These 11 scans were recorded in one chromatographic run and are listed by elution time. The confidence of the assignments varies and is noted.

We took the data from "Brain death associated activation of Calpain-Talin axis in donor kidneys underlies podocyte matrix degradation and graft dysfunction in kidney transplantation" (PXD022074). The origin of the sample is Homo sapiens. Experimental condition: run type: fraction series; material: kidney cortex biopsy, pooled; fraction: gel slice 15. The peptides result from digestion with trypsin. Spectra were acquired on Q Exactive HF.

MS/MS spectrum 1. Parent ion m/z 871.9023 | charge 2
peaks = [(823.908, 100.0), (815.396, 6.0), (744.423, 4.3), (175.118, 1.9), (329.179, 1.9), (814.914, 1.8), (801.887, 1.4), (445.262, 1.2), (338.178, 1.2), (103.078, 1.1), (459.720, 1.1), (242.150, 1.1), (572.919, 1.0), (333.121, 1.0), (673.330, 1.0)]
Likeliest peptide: not identified

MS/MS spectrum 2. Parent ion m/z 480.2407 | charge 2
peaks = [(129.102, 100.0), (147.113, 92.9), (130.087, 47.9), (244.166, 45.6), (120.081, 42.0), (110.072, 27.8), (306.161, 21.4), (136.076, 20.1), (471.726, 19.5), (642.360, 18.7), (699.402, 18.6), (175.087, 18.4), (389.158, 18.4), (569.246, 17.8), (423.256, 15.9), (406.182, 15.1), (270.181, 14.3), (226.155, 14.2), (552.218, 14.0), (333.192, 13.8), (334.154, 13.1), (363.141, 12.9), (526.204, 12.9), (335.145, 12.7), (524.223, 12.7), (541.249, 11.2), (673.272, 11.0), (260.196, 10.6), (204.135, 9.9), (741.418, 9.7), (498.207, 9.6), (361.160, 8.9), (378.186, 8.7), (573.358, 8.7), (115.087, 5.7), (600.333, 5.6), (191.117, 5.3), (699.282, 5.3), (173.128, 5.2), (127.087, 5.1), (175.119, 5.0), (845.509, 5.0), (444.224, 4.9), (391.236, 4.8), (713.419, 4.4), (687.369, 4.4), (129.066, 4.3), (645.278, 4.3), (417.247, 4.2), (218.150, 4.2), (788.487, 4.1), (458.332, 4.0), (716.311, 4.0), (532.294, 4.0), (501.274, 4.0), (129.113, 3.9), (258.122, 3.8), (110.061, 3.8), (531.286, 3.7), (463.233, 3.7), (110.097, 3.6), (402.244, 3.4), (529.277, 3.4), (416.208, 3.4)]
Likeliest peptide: no confident match

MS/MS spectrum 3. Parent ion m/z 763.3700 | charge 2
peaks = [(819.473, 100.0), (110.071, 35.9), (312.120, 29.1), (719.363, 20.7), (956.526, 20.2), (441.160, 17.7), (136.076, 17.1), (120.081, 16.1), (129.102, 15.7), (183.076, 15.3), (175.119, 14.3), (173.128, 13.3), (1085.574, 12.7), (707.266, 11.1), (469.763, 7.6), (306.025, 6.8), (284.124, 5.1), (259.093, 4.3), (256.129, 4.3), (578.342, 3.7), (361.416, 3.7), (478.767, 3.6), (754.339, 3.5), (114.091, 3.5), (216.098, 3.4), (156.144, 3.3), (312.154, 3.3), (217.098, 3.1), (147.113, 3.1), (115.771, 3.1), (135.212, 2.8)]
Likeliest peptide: [Formyl]-GPEEEHPSVTLFR
ID confidence: 85%
Next best: -
Matched intensity: 72%
Bond coverage: 6 of 12
Organism: Homo sapiens
Matched peaks:
110.071 → imm H
120.081 → imm F
175.119 → y1+
183.076 → b2+
259.093 → internal-EE
284.124 → a3+
312.120 → b3+
441.160 → b4+
469.763 → y8-H2O++
478.767 → y8++
707.266 → b6+
819.473 → y7+
956.526 → y8+
1085.574 → y9+

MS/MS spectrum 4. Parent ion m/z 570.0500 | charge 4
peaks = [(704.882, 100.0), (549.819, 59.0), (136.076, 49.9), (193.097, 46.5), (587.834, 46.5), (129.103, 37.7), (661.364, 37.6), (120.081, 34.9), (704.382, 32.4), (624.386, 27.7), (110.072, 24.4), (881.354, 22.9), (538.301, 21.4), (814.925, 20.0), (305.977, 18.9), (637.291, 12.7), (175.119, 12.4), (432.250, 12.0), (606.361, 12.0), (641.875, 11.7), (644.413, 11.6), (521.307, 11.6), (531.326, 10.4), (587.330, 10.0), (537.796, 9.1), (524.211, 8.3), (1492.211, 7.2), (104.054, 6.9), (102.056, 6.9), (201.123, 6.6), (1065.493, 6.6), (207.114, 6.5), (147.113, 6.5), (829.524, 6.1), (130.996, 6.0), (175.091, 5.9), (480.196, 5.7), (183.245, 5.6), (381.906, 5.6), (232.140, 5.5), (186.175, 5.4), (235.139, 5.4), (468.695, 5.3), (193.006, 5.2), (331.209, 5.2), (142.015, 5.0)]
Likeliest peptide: AHEGEIEDLALGPDGKLVTVGR as its M+1 isotope
ID confidence: 99%
Next best: -
Matched intensity: 29%
Bond coverage: 14 of 21
Organism: Homo sapiens
Matched peaks:
102.056 → imm E
110.072 → imm H
175.119 → y1+
232.140 → y2+
331.209 → y3+
432.250 → y4+
521.307 → y10++
524.211 → b5+
531.326 → y5+
549.819 → y11++
606.361 → y12++
637.291 → b6+
641.875 → y13++
644.413 → y6+
829.524 → y8+
881.354 → b8+
1065.493 → b10+

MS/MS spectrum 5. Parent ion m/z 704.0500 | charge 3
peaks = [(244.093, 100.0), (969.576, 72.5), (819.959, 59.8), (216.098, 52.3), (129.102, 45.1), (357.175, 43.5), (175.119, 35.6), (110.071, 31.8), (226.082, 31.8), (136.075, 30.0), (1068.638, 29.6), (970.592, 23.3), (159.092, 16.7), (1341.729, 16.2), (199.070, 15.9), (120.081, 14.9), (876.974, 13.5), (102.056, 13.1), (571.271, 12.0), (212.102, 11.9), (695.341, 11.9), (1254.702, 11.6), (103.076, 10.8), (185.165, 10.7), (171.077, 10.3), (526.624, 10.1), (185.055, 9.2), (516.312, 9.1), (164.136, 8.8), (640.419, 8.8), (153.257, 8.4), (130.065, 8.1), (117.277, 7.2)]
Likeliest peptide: NEINPSLSADVPKVEVLER as its M+1 isotope
ID confidence: 99%
Next best: -
Matched intensity: 65%
Bond coverage: 9 of 18
Organism: Homo sapiens
Matched peaks:
102.056 → imm E
175.119 → y1+
212.102 → internal-NP
216.098 → a2+
226.082 → b2-H2O+
244.093 → b2+
357.175 → b3+
516.312 → y4+
571.271 → internal-PSLSAD
819.959 → y15++
876.974 → y16++
969.576 → y8+
1068.638 → y9+
1254.702 → y11+
1341.729 → y12+

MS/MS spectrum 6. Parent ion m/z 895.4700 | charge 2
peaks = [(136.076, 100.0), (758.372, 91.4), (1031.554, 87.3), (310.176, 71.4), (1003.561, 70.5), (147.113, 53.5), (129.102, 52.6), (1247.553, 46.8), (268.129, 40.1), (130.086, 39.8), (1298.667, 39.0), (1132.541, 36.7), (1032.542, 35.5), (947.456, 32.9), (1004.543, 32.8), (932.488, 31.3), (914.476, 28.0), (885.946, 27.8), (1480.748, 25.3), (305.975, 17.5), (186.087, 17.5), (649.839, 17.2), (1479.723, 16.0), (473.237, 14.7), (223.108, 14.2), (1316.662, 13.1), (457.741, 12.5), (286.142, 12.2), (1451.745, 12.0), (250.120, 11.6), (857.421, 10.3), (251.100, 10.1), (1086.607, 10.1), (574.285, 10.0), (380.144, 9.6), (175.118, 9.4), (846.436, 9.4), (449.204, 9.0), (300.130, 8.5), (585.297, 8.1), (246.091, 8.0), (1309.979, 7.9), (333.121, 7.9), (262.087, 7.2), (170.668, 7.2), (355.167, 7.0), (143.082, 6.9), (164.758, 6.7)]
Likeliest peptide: ERGLEFLSVPSTYYK as its M+1 isotope
ID confidence: 99%
Next best: -
Matched intensity: 68%
Bond coverage: 7 of 14
Organism: Homo sapiens
Matched peaks:
129.102 → y1-H2O+
130.086 → y1-NH3+
136.076 → imm Y
147.113 → y1+
268.129 → internal-PST-H2O
286.142 → internal-PST
310.176 → y2+
449.204 → internal-PSTY
457.741 → b8-H2O++
473.237 → y3+
574.285 → y4+
585.297 → b5+
649.839 → b12-H2O++
758.372 → y6+
885.946 → parent-H2O++
914.476 → b8-H2O+
932.488 → b8+
1003.561 → a9+
1031.554 → b9+
1298.667 → b12-H2O+
1316.662 → b12+
1451.745 → a13+
1479.723 → b13+

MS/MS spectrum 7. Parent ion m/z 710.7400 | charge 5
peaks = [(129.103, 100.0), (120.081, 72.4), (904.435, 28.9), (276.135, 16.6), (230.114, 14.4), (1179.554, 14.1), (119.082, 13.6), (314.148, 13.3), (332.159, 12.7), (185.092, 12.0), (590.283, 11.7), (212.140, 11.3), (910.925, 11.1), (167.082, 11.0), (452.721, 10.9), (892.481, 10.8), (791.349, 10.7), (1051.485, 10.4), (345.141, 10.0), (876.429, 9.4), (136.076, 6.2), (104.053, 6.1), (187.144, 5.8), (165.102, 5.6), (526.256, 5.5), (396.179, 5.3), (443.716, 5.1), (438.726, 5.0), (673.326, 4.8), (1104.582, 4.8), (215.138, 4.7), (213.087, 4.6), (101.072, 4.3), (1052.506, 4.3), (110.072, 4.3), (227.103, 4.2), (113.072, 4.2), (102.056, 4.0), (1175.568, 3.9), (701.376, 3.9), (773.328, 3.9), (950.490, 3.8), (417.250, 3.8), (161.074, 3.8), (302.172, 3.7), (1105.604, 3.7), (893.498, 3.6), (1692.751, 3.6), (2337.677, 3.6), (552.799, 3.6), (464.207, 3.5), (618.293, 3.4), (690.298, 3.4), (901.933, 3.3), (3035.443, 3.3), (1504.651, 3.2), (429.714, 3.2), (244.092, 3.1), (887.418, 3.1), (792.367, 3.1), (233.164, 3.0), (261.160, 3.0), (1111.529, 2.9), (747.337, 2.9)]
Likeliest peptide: MMDPRVLHHMGGMAGLQSMMRQFQQGAAGNMK as its M+3 isotope
ID confidence: 55%
Next best: -
Matched peaks:
101.072 → imm Q
104.053 → imm M
110.072 → imm H
120.081 → imm F
129.103 → y1-H2O+
314.148 → internal-QQG
452.721 → y9++
526.256 → y10++
590.283 → y11++
747.337 → b13++
887.418 → y9-NH3+
904.435 → y9+
1051.485 → y10+
1179.554 → y11+

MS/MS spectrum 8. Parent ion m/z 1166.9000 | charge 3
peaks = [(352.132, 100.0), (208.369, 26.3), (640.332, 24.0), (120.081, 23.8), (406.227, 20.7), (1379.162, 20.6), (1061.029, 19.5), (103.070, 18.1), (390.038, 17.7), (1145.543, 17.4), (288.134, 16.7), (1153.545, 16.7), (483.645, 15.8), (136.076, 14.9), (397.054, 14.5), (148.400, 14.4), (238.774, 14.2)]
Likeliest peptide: M[Oxidation]GFLYLTFYGHTWQVQDKIDANNVAYTTGK as its M+1 isotope
ID confidence: 60%
Next best: -
Matched peaks:
120.081 → imm F
136.076 → imm Y
288.134 → b3-CH4SO+
352.132 → b3+
406.227 → y4+
640.332 → y6+
1153.545 → y11+
1379.162 → y24++

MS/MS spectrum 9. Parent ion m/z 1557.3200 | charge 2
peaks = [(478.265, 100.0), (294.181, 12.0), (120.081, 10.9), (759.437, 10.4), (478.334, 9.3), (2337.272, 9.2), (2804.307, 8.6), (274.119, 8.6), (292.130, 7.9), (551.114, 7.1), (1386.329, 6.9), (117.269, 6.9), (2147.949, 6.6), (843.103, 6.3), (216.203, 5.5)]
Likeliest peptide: GSFITSEEQDVSPRPAPLLLNTPAIPSFK as its M+2 isotope
ID confidence: 40%
Next best: GSFITSEEQDVSPRPAPLLLN[Deamidated]TPAIPSFK as its M+1 isotope (15%)
Matched peaks under the best match:
120.081 → imm F
274.119 → b3-H2O+
292.130 → b3+
294.181 → y2+
478.265 → y4+
759.437 → y7+

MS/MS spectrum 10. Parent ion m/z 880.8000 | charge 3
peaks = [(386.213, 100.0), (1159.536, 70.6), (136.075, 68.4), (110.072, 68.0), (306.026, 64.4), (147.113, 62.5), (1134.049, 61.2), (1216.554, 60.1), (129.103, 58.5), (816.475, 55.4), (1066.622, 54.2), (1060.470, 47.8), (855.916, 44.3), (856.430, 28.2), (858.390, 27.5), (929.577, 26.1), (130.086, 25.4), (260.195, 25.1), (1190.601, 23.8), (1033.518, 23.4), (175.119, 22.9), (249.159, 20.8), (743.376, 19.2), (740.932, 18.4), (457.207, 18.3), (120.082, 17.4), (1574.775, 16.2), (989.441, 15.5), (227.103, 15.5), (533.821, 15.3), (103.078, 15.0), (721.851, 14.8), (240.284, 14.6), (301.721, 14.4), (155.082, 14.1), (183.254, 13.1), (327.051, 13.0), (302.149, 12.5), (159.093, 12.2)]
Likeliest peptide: EDRESLQMAVGPFLHILESNLLK as its M+1 isotope
ID confidence: 99%
Next best: -
Matched intensity: 65%
Bond coverage: 12 of 22
Organism: Homo sapiens
Matched peaks:
110.072 → imm H
120.082 → imm F
129.103 → y1-H2O+
130.086 → y1-NH3+
147.113 → y1+
155.082 → internal-GP
260.195 → y2+
302.149 → internal-GPF
533.821 → y9++
721.851 → b13-H2O++
740.932 → y13++
816.475 → y7+
855.916 → b15++
858.390 → b7+
929.577 → y8+
989.441 → b8+
1033.518 → b18++
1060.470 → b9+
1066.622 → y9+
1134.049 → b20++
1159.536 → b10+
1190.601 → b21++
1216.554 → b11+

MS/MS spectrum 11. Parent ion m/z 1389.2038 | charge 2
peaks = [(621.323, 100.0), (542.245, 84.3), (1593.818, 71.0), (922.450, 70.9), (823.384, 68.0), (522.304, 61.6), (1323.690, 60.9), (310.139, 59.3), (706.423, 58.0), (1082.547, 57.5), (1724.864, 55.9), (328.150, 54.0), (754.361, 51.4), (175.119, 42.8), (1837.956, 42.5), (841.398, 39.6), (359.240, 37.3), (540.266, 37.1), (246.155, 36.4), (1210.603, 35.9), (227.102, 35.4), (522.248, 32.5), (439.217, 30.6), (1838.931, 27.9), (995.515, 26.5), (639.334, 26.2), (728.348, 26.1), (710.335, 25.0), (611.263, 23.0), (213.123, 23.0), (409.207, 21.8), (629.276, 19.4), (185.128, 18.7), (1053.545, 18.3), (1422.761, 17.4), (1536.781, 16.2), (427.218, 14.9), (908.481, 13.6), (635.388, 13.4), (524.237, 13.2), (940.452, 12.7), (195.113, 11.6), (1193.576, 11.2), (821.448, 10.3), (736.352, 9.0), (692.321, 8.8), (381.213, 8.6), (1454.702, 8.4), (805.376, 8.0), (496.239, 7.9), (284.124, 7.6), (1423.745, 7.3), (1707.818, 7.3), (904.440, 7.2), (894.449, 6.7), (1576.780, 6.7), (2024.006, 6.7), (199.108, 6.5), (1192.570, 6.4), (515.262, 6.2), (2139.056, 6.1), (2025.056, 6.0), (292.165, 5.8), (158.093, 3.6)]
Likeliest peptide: [Delta:H(2)C(2)]-VSPETVDSVIMGNVLQSSSDAIYLAR
ID confidence: 90%
Next best: -
Matched intensity: 84%
Bond coverage: 22 of 25
Organism: Homo sapiens
Matched peaks:
158.093 → y1-NH3+
175.119 → y1+
185.128 → a2+
195.113 → b2-H2O+
199.108 → internal-PE-CO
213.123 → b2+
227.102 → internal-PE
246.155 → y2+
292.165 → b3-H2O+
310.139 → internal-PET-H2O
328.150 → internal-PET
359.240 → y3+
427.218 → internal-PETV
439.217 → b4+
522.304 → y4+
540.266 → b5+
542.245 → internal-PETVD
621.323 → b6-H2O+
629.276 → internal-PETVDS
635.388 → y5+
639.334 → b6+
706.423 → y6+
736.352 → b7-H2O+
754.361 → b7+
821.448 → y7+
823.384 → b8-H2O+
841.398 → b8+
908.481 → y8+
922.450 → b9-H2O+
940.452 → b9+
995.515 → y9+
1053.545 → b10+
1082.547 → y10+
1193.576 → y11-NH3+
1210.603 → y11+
1323.690 → y12+
1422.761 → y13+
1576.780 → y15-NH3+
1593.818 → y15+
1724.864 → y16+
1837.956 → y17+
2139.056 → y20+